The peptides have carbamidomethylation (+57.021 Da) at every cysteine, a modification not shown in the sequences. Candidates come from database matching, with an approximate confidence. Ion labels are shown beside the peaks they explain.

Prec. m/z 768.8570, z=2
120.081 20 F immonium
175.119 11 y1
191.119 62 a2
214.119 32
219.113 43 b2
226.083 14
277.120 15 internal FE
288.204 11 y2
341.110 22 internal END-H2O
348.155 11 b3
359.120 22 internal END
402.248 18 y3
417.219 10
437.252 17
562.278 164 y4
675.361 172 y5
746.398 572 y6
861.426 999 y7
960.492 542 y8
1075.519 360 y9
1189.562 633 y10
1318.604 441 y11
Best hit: AFENDVDALCNLR (99%)
Elemental formula: C64H101N19O23S
Monoisotopic mass: 1535.7038 Da
Error: -2.9 ppm
Bonds covered: 11 of 12
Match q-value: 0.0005
Measured neutral mass: 1535.699 Da

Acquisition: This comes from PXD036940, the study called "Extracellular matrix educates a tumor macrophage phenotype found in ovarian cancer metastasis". organism=Homo sapiens. Sample conditions: clinical group: ovarian cancer metastasis; extract: ECM enrichment, urea solubilization, trypsin digest. Proteolysis was carried out with trypsin. Instrument = Q Exactive.